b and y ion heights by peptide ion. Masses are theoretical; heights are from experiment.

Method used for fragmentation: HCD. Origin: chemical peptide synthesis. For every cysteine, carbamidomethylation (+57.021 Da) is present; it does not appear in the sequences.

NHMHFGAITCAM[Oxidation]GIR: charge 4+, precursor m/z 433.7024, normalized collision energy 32
398.171/100 (b7^2)
345.224/92 (y3)
492.260/40 (y4)
362.653/39 (b6^2)
795.336/38 (b7)
454.713/33 (b8^2)
175.119/32 (y1)
520.208/22 (b4)
563.297/22 (y5)
252.109/21 (b2)
505.237/19 (b9^2)
383.150/13 (b3)
908.420/9 (b8)
288.203/7 (y2)
724.298/6 (b6)
585.253/5 (b10^2)
504.752/5 (y9^2)
260.608/5 (b4^2)
667.277/4 (b5)
723.328/4 (y6)
334.142/4 (b5^2)
246.634/3 (y4^2)
1009.467/2 (b9)
337.161/2 (b9^3)
824.375/2 (y7)
282.152/2 (y5^2)
362.167/2 (y6^2)
620.771/1 (b11^2)
412.691/1 (y7^2)

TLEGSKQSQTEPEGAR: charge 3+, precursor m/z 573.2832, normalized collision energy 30
752.355/100 (y14^2)
529.273/50 (y5)
215.139/46 (b2)
687.834/31 (y13^2)
265.140/17 (y5^2)
759.363/15 (y7)
658.315/10 (y6)
659.323/9 (y12^2)
974.454/7 (y9)
808.897/6 (y15^2)
175.119/5 (y1)
344.182/5 (b3)
303.178/4 (y3)
488.235/4 (b5)
1102.512/3 (y10)
551.760/3 (y10^2)
401.203/3 (b4)
246.156/2 (y2)

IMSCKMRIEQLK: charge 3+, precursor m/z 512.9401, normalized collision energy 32
646.844/100 (y10^2)
712.365/77 (y11^2)
147.113/11 (y1)
603.328/9 (y9^2)
639.312/7 (b10^2)
260.197/6 (y2)
245.132/5 (b2)
523.313/4 (y8^2)
917.524/4 (y7)
388.255/2 (y3)
1045.619/2 (y8)
1277.616/2 (b10)
786.483/2 (y6)
459.265/2 (y7^2)
575.282/1 (b9^2)
332.164/1 (b3)
695.854/1 (b11^2)
454.219/1 (b7^2)
907.431/1 (b7)
1205.649/1 (y9)
376.169/1 (b6^2)
1149.558/1 (b9)
393.745/1 (y6^2)
1292.681/1 (y10)

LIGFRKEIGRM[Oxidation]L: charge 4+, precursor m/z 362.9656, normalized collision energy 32
611.840/100 (y10^2)
492.260/31 (y4)
408.229/13 (y10^3)
605.344/12 (y5)
583.329/11 (y9^2)
509.795/4 (y8^2)
132.102/3 (y1)
445.924/3 (y11^3)
227.175/2 (b2)
734.387/2 (y6)
862.482/2 (y7)
389.222/2 (y9^3)
279.137/2 (y2)
422.756/2 (b7^2)
435.238/1 (y3)
439.920/1 (b11^3)
303.176/1 (y5^2)

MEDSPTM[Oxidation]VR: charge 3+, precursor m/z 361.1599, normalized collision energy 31
261.090/100 (b2)
175.119/90 (y1)
522.270/61 (y4)
274.187/60 (y2)
421.223/54 (y3)
310.165/15 (y5^2)

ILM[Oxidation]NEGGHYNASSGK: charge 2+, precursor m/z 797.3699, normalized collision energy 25
684.286/100 (y13^2)
977.444/50 (y10)
740.828/47 (y14^2)
1220.529/36 (y12)
652.290/24 (b12^2)
378.198/18 (y4)
726.342/16 (y7)
617.296/15 (b5)
374.211/14 (b3)
227.175/13 (b2)
920.422/13 (y9)
563.278/13 (y6)
1106.486/13 (y11)
291.166/12 (y3)
1303.574/12 (b12)
449.235/11 (y5)
868.398/11 (b8)
1216.542/11 (b11)
863.401/11 (y8)
1367.564/10 (y13)
204.134/10 (y2)
1031.462/8 (b9)
1145.504/7 (b10)
610.768/5 (y12^2)
488.254/4 (b4)
1390.606/3 (b13)
1447.627/2 (b14)
147.113/2 (y1)

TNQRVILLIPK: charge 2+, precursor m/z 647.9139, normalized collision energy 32
244.166/100 (y2)
1051.662/67 (b9)
938.578/42 (b8)
825.494/15 (b7)
147.113/14 (y1)
413.251/9 (b7^2)
469.793/5 (b8^2)
712.410/5 (b6)
357.250/4 (y3)
356.709/3 (b6^2)
500.258/2 (b4)
599.326/2 (b5)
216.098/1 (b2)
300.167/1 (b5^2)
583.418/1 (y5)
526.335/1 (b9^2)
795.570/1 (y7)

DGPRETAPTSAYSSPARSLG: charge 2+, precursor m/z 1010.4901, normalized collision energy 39
952.977/100 (y19^2)
1293.643/21 (y13)
600.346/12 (y6)
727.337/8 (b7)
1364.680/6 (y14)
937.474/6 (y9)
924.466/6 (y18^2)
774.410/5 (y8)
687.378/5 (y7)
1095.543/5 (y11)
1008.511/5 (y10)
1083.506/4 (b11)
426.210/4 (b4)
1465.728/3 (y15)
1196.591/3 (y12)
432.257/3 (y4)
872.916/3 (b17^2)
925.437/2 (b9)
656.300/2 (b6)
1012.469/2 (b10)
1420.634/2 (b14)
555.252/2 (b5)
542.257/1 (b11^2)
875.940/1 (y17^2)
506.738/1 (b10^2)
1246.570/1 (b12)
276.155/1 (y3)
189.123/1 (y2)
503.294/1 (y5)
270.108/1 (b3)
1333.602/1 (b13)
173.056/1 (b2)

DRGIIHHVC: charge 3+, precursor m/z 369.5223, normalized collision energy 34
179.048/100 (y1)
692.384/58 (b6)
442.241/25 (b4)
415.225/17 (b7^2)
329.157/16 (b3)
555.325/10 (b5)
346.696/7 (b6^2)
272.135/6 (b2)
415.176/6 (y3)
552.235/6 (y4)
278.117/5 (y2)
276.621/3 (y4^2)
464.759/2 (b8^2)
829.443/1 (b7)
333.163/1 (y5^2)
418.216/1 (y7^2)
165.082/1 (b3^2)
136.571/1 (b2^2)

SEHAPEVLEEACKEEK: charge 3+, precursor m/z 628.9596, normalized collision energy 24
425.178/100 (b4)
354.141/83 (b3)
276.155/76 (y2)
750.342/76 (b7)
730.851/52 (y12^2)
766.369/50 (y13^2)
147.113/46 (y1)
893.403/40 (y7)
764.361/37 (y6)
1022.446/35 (y8)
217.082/33 (b2)
693.324/32 (y5)
651.273/31 (b6)
863.426/31 (b8)
447.205/22 (y7^2)
511.727/18 (y8^2)
834.898/18 (y14^2)
992.468/17 (b9)
568.269/15 (y9^2)
496.738/15 (b9^2)
432.217/15 (b8^2)
405.198/14 (y3)
805.362/14 (b14^2)
382.684/13 (y6^2)
375.674/13 (b7^2)
533.293/12 (y4)
561.259/10 (b10^2)
617.803/9 (y10^2)

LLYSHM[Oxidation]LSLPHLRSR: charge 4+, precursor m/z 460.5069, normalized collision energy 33
539.828/100 (y9^2)
454.919/99 (y11^3)
613.345/80 (y10^2)
538.284/69 (y13^3)
483.286/56 (y8^2)
483.930/53 (y12^3)
725.391/35 (y12^2)
383.228/32 (y6^2)
575.979/27 (y14^3)
175.119/24 (y1)
681.875/21 (y11^2)
227.175/21 (b2)
439.770/12 (y7^2)
806.922/10 (y13^2)
765.448/7 (y6)
418.252/3 (y3)
334.701/3 (y5^2)
436.897/3 (b11^3)

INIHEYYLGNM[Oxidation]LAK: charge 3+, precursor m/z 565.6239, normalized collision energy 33
649.334/100 (y6)
770.383/46 (b6)
933.446/44 (b7)
762.418/33 (y7)
607.320/24 (b5)
677.827/15 (y11^2)
478.269/13 (y4)
478.277/13 (b4)
218.150/13 (y2)
592.312/11 (y5)
791.390/10 (y13^2)
147.113/10 (y1)
331.234/9 (y3)
228.134/8 (b2)
1217.587/7 (y10)
1217.595/7 (b10)
925.481/7 (y8)
1088.544/7 (y9)
381.713/6 (y7^2)
682.819/3 (b11^2)
385.695/3 (b6^2)
734.369/3 (y12^2)
325.171/3 (y6^2)
296.660/2 (y5^2)
609.297/2 (y10^2)
609.301/2 (b10^2)
1103.552/1 (b9)
1354.646/1 (y11)
1046.531/1 (b8)
774.879/1 (b13^2)
304.164/1 (b5^2)
739.361/1 (b12^2)